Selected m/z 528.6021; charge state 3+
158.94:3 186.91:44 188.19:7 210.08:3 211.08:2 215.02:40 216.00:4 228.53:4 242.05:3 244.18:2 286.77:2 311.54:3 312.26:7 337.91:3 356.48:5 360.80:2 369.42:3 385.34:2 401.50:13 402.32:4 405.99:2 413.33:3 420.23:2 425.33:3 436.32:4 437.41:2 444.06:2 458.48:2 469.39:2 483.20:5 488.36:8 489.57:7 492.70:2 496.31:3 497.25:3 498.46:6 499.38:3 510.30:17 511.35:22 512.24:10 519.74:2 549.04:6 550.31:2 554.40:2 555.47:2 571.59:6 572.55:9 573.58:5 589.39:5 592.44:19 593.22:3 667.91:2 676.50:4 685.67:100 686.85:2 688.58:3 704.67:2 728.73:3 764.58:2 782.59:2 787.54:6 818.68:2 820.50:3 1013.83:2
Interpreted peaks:
* 215.02 = b(2)
* 488.36 = b(4)
* 549.04 = y(12)++
* 554.40 = y(6)-H2O
* 572.55 = y(6)
* 589.39 = b(5)
* 592.44 = y(13)++
* 685.67 = y(14)++
* 818.68 = b(8)
Leading candidate: TLWSTGTAGHPGATAR
ID confidence: confident, 99%
Modifications: none
Theoretical neutral mass: 1582.7852 Da
Precursor mass error: -0.5 ppm
Share of listed intensity explained: 42%
Neutral mass: 1582.784 Da
Order taken from the database: T1-L2, G6-A8, G9-H10, P11-R16

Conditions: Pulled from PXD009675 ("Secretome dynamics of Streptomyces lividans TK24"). Organism: Streptomyces lividans TK24. Sample details: strain: TK24; material: culture supernatant (secretome); medium: minimal medium; time: late-log exponential phase; method: in-solution digestion. Proteins were proteolysed with trypsin. Fragmentation was carried out by CID. Fragments were measured at unit resolution, so match them within 0.5 m/z.